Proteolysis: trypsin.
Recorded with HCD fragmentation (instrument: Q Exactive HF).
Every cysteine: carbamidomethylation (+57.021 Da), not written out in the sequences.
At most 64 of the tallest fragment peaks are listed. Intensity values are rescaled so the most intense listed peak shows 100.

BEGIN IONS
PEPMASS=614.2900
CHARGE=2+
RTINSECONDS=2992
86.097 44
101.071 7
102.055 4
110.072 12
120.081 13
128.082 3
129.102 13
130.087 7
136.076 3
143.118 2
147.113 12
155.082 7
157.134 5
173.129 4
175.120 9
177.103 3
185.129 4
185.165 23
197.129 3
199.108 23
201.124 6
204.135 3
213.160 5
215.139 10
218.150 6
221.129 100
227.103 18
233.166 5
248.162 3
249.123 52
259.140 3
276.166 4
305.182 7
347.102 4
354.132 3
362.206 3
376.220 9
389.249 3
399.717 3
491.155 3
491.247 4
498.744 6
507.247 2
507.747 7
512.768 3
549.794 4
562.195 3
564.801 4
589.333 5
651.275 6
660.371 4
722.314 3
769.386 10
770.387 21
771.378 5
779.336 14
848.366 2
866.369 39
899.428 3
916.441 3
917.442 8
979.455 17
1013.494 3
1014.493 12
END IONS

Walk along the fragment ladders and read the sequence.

The precursor, m/z 614.2900 with charge state 2+, has neutral mass 1226.565 Da.

y ions: C-terminus first, starting mass water plus a proton (19.018):
y1 147.113: +128.095 = K
y2 218.150: +71.037 = A
y3 305.182: +87.032 = S
y4 376.220: +71.038 = A
y5 491.247: +115.027 = D
y6 651.275: +160.028 = C(+57.02)
y7 722.314: +71.039 = A
y8 779.336: +57.022 = G
y9 866.369: +87.033 = S
y10 979.455: +113.086 = L/I
From: last y ion; to: whole peptide (MH+); difference: 248.12 = perhaps F + T (order unknown)

Here is the b series, read from the N-terminus and starting from a proton (1.007):
b2 249.123: +248.116 = perhaps F + T (order unknown)
b3 362.206: +113.083 = L/I

Together the steps give (248.116 Da)LSGACDASAK, with each open stretch written as its mass. Any L could be I.

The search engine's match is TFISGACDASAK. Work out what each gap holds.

248.116 = TF (calculated 248.116)
Its calculated mass is 1226.560 Da, and the precursor gives 1226.565.

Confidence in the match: 99%
Peak labels:
86.097	L/I immonium
120.081	F immonium
129.102	y1-H2O
130.087	y1-NH3
147.113	y1
201.124	y2-NH3
218.150	y2
221.129	a2
249.123	b2
305.182	y3
347.102	internal ACD
362.206	b3
376.220	y4
491.247	y5
651.275	y6
722.314	y7
779.336	y8
848.366	y9-H2O
866.369	y9
979.455	y10